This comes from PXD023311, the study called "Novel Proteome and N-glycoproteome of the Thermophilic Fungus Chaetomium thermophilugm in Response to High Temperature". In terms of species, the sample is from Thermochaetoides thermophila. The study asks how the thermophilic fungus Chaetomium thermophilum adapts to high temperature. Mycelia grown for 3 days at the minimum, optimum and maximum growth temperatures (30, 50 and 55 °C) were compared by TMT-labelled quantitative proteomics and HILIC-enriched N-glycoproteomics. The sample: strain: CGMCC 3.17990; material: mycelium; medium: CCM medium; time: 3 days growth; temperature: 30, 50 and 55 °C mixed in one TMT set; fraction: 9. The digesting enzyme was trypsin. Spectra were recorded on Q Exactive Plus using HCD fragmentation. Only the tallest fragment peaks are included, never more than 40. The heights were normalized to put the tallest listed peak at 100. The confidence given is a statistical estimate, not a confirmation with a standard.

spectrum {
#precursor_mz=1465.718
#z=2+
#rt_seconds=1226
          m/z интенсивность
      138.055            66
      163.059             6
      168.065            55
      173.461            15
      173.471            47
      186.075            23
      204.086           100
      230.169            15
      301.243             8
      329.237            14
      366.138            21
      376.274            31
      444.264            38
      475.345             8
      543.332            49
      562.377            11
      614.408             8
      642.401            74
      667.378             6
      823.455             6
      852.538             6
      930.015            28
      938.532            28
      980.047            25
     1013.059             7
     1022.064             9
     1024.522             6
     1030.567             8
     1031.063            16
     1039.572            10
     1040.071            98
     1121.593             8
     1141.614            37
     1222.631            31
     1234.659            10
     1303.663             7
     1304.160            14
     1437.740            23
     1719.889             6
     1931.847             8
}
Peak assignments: 376.27 = y1; 475.35 = y2; 562.38 = y3; 823.46 = y5; 1024.52 = y7; 1234.66 = y9; 667.38 = y10 2+; 329.24 = b1; 444.26 = b2; 543.33 = b3; 642.40 = b4; 852.54 = b6; 301.24 = a1; 614.41 = a4; 138.06 = HexNAc fragment oxonium; 168.07 = HexNAc-2H2O oxonium; 186.08 = HexNAc-H2O oxonium; 204.09 = HexNAc oxonium; 366.14 = HexHexNAc oxonium; 938.53 = Y0 2+; 1040.07 = Y1 2+; 1141.61 = Y2 2+; 1222.63 = Y3 2+; 1303.66 = Y4 2+; 230.17 = intact tag; 1304.16 = Y4 2+ isotope
ID: (+229.16)-VDVVPLSN(+1054.37)C(+57.02)TSVK(+229.16) (high)
Chemical formula: C116[13C]8H210N20[15N]2O55S; Share of listed intensity explained: 78%; Bonds covered: 9 of 12; Protein match: Serine-type endopeptidase-like protein (CTHT_0039850, G0S8P3); Residues: 800-812; Neutral mass: 2929.421 Da